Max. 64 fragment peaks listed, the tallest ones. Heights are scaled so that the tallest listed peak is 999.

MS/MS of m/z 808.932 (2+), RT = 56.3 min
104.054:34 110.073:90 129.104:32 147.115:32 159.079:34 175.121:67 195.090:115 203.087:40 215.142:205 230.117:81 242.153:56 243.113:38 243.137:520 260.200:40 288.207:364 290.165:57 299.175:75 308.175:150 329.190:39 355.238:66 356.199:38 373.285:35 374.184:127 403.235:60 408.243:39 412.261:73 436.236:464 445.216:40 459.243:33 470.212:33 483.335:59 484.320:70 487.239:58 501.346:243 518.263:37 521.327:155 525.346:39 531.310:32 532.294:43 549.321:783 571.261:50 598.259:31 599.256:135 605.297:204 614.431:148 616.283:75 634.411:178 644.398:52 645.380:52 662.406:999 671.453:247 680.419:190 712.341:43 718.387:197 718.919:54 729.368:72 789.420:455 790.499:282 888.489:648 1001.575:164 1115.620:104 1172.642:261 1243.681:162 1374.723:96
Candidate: IEMAGNIVALSDDIR (prob. 0.99)
PTMs: none
Share of listed intensity explained: 48%
Bond coverage: 13 of 14
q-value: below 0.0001
Measured neutral mass: 1615.849 Da
Peak labels:
y1	175.121
y2	288.207
y3	403.235
y4	518.263
y5	605.297
y6	718.387
y7	789.420
y8	888.489
y9	1001.575
y10	1115.620
y11	1172.642
y12	1243.681
y13	1374.723
b2	243.137
b4	445.216
b6	616.283
b7	729.368
y8-NH3 2+	436.236
b6-NH3	599.256
b7-NH3	712.341
a2	215.142
int. MA	203.087
int. AGN	243.113
int. AGNI	356.199
immonium M	104.054

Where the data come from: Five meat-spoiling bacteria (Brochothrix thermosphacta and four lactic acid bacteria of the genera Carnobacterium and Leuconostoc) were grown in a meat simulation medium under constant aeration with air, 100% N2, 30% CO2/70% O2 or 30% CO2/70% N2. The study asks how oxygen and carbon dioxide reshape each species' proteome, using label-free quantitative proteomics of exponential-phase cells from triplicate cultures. Experimental condition: material: bacterial cells; medium: meat simulation medium; time: exponential growth phase. The enzyme used for digestion was trypsin. How were the spectra acquired? On Q Exactive HF-X, using HCD.